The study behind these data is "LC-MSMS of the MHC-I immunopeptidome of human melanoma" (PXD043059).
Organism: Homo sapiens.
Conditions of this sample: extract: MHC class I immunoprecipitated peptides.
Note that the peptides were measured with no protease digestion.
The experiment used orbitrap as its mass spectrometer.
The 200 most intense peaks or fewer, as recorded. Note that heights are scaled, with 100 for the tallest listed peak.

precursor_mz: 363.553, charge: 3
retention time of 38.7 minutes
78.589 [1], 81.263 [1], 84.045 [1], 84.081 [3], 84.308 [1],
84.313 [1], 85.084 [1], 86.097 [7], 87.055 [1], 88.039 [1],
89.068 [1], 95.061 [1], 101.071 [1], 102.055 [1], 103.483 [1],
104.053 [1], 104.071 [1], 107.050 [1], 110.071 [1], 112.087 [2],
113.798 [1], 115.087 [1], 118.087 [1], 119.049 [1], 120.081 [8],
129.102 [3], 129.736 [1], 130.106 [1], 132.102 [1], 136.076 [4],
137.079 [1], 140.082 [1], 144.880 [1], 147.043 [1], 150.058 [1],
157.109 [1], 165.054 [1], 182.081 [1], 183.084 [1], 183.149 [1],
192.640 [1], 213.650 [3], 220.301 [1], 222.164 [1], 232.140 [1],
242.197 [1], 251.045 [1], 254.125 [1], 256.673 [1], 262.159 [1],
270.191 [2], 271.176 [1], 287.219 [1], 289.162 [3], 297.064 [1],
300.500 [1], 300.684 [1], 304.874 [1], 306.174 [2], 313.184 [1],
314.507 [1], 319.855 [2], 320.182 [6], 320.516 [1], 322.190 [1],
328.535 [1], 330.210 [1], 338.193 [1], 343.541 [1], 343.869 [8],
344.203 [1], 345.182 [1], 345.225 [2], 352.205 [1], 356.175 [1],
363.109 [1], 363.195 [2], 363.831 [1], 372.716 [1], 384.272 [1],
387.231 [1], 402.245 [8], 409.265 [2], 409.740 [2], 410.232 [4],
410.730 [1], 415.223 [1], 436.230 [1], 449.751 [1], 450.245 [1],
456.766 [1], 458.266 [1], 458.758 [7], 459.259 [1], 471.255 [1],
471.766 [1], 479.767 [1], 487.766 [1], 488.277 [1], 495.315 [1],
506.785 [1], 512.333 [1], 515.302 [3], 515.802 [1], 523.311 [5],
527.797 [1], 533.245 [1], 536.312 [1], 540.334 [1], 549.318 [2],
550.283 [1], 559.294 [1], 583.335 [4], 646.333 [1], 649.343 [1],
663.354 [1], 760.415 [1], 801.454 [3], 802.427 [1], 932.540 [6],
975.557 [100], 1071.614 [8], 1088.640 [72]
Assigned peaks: no assignments
Possible peptides: no peptide assigned